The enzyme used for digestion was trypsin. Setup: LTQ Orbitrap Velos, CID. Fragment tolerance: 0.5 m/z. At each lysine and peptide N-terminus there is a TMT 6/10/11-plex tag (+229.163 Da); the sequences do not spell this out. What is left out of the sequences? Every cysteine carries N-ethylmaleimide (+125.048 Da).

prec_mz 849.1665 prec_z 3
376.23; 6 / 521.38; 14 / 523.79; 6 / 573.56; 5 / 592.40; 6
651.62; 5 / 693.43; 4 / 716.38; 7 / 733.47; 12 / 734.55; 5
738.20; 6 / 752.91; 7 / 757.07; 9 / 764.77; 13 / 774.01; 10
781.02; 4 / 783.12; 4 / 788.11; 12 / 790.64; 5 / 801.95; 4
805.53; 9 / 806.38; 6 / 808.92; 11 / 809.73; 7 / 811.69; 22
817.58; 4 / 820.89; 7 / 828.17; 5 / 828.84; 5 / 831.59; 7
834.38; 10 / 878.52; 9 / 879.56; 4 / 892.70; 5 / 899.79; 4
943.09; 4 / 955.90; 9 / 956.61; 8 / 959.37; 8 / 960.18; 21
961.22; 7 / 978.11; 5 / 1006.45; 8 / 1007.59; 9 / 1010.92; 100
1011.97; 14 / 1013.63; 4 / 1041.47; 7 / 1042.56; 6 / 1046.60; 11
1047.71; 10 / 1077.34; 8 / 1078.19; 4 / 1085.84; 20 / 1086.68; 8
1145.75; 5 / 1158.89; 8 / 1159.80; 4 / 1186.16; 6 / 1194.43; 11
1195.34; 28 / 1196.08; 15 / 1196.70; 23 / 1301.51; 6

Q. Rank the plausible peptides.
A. YGAATANYMEVVSLLKK - very strong

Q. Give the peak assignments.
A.
376.23 → y1
733.47 → y2
1046.60 → y5
1145.75 → y6
573.56 → y6^2+
834.38 → y10^2+
1077.34 → y16^2+
592.40 → b4
693.43 → b5
878.52 → b7
1041.47 → b8
1085.84 → b16^2+
521.38 → b3 or b8^2+
734.55 → y2 M+1
879.56 → b7 M+1

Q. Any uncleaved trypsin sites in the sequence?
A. The peptide has 1, after K16.

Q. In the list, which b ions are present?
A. b4, b5, b7, b8 and b16.

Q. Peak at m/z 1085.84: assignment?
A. The m/z 1085.84 peak is b16^2+, meaning the first 16 residues (YGAATANYMEVVSLLK), charge 2+.